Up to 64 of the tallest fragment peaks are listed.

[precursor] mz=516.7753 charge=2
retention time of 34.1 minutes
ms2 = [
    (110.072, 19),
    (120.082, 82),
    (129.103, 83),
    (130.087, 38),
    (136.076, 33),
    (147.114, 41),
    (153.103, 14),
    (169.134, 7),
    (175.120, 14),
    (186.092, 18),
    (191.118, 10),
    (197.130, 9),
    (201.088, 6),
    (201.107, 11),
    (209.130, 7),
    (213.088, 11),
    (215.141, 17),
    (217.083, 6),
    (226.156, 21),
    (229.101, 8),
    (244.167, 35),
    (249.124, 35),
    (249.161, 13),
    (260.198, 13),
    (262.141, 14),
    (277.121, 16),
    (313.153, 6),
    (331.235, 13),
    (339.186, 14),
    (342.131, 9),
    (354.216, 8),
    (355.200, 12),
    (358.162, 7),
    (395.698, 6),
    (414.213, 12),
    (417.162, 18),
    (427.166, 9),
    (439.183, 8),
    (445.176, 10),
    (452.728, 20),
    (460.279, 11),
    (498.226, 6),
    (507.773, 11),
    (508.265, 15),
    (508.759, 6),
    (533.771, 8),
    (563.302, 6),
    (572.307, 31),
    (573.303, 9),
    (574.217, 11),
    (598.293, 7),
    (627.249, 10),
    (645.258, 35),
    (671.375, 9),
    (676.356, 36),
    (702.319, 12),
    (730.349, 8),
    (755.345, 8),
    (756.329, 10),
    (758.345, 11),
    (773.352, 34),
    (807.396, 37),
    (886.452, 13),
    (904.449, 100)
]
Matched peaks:
147.114 → y1 +K
260.198 → y2 +I
331.235 → y3 +A
460.279 → y4 +E
676.356 → y6 +SE
807.396 → y7 +M
904.449 → y8 +P
452.728 → y8²⁺
226.156 → b2 +KP
702.319 → b6
773.352 → b7 +A
129.103 → y1-H2O
130.087 → y1-NH3
209.130 → b2-NH3
339.186 → b3-H2O
755.345 → b7-H2O
756.329 → b7-NH3
507.773 → prec-H2O²⁺
508.265 → prec-NH3²⁺
417.162 → int. SEEA
445.176 → int. PMSE
574.217 → int. PMSEE
645.258 → int. PMSEEA
Plausible peptides: {"KPMSEEAIK": "very high, 99%"}
Mods: none
Molecular formula: C44H77N11O15S
Protein match: Centrosomal protein of 76 kDa (CEP76, Q8TAP6)
Species: Homo sapiens
Measured neutral mass: 1031.536 Da
Order not shown by the fragments: S4-E5

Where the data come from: The sample originates from Homo sapiens. Spectra were acquired by HCD fragmentation.